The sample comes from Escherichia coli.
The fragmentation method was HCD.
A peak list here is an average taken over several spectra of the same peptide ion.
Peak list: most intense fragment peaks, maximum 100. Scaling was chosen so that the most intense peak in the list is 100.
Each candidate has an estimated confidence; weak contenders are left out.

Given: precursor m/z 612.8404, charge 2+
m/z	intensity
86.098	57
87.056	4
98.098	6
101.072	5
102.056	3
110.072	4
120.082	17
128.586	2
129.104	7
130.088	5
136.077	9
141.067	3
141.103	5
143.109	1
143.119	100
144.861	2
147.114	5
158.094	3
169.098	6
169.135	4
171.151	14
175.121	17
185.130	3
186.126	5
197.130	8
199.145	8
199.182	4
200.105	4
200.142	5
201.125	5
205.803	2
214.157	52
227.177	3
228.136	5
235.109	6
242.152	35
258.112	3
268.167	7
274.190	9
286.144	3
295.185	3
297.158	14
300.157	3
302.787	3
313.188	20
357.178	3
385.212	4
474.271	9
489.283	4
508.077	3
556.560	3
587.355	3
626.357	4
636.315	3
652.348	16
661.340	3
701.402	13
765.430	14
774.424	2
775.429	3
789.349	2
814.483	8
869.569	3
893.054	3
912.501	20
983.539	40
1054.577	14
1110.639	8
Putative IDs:
1) (+57.02)-LAAFIYNLSR	almost certain, 99%
PTMs: carbamidomethylation on the N-terminus
Theoretical neutral mass: 1223.6663 Da
Explained intensity: 65%
Protein match: Fumarate and nitrate reduction regulatory protein (fnr, P0A9E5)
Interpreted peaks: 86.098 (imm. L/I); 87.056 (imm. N); 120.082 (imm. F); 136.077 (imm. Y); 143.119 (a1); 158.094 (y1-17); 175.121 (y1); 200.142 (internal NL-28); 201.125 (internal LS); 214.157 (a2); 228.136 (internal NL); 242.152 (b2); 313.188 (b3); 489.283 (y4); 652.348 (y5); 765.430 (y6); 912.501 (y7); 983.539 (y8); 1054.577 (y9)